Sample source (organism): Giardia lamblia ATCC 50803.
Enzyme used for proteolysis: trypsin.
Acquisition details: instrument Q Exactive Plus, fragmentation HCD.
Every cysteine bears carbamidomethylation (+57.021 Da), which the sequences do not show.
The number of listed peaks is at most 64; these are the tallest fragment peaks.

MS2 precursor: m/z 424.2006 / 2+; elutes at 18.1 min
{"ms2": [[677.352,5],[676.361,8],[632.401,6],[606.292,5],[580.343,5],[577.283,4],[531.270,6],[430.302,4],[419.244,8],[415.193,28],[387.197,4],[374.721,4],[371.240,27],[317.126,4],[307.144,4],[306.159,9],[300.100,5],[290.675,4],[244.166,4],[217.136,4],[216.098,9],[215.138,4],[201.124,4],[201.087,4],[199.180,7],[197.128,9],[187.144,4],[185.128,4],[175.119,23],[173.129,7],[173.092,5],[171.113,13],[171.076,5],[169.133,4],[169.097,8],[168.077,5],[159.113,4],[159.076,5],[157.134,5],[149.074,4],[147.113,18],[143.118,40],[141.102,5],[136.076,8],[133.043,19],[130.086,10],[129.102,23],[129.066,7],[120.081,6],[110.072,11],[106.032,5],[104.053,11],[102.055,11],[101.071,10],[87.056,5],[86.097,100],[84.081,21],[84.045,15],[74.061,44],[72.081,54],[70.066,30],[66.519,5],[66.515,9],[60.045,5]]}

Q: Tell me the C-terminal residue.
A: It is arginine (R).

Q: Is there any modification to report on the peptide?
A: Modifications to report: none.

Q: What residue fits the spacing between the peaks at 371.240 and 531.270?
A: It works out to 160.030, which fits cysteine (C) with carbamidomethylation (residue mass 160.031).

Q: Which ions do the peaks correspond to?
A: y(1) +R 175.119, y(3) +PV 371.240, y(4) +C 531.270, b(3) +QGM 317.126, b(2)-18 168.077, b(3)-17 300.100, a(1) 101.071, prec-18^2 415.193, immonium P 70.066, immonium V 72.081, immonium Q-17 84.045, immonium M 104.053, immonium C(cam) 133.043

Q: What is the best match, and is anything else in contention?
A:
  QGMCPVR (0.85)

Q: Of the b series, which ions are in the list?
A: b3.

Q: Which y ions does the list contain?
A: y1, y3 and y4.

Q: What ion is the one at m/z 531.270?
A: The peak at m/z 531.270 belongs to y(4), i.e. the last 4 residues (CPVR), charge 1+.

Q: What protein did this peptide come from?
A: Uncharacterized protein (GL50803_008048, A8B6L2, Giardia intestinalis), residues 188 to 194.